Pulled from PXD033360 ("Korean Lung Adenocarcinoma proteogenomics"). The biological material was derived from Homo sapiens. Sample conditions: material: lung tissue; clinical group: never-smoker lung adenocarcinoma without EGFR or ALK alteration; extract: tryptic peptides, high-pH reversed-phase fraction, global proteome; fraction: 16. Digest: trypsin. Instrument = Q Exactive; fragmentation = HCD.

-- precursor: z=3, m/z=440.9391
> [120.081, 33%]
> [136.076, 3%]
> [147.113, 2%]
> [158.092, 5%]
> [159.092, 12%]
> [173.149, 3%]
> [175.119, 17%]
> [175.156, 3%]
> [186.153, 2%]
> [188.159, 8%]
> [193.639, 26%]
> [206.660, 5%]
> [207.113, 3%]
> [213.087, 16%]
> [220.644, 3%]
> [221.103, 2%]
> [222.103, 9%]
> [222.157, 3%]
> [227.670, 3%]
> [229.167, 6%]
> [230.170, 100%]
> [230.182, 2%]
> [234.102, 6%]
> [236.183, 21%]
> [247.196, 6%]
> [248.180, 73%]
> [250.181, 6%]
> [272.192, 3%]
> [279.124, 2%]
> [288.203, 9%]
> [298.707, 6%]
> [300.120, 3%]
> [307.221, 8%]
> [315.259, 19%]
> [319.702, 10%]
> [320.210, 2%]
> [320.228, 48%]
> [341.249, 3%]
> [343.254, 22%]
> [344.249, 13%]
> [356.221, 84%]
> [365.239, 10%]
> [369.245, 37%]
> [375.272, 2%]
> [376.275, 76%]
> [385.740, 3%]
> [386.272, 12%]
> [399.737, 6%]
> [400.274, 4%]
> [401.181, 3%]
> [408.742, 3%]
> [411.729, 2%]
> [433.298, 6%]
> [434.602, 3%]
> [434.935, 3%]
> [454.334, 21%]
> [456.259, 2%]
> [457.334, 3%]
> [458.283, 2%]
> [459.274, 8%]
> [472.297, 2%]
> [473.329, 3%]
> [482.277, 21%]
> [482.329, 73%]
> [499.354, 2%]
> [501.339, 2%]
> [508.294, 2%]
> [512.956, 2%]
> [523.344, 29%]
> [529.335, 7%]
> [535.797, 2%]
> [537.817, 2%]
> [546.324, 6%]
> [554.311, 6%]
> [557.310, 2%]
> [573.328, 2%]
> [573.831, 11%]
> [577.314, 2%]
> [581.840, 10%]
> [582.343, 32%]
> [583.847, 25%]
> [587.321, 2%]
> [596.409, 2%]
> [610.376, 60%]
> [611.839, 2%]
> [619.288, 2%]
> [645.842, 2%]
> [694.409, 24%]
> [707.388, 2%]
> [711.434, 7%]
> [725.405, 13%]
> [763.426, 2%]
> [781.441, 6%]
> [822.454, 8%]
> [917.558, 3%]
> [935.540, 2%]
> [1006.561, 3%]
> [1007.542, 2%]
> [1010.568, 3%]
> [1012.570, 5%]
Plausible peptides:
  [TMT6plex]-RIPDAYK[TMT6plex]	60%
  something unlisted	40%
Neutral mass: 1319.795 Da
Annotation: 376.275 y_1, 610.376 y_3, 725.405 y_4, 822.454 y_5, 411.729 y_5 2+, 935.540 y_6, 386.272 b_1, 193.639 b_1 2+, 499.354 b_2, 250.181 b_2 2+, 596.409 b_3, 298.707 b_3 2+, 711.434 b_4, 356.221 b_4 2+, 707.388 y_4-H2O, 482.329 b_2-NH3, 694.409 b_4-NH3, 434.935 parent-H2O 3+, 136.076 imm Y, 230.170 intact tag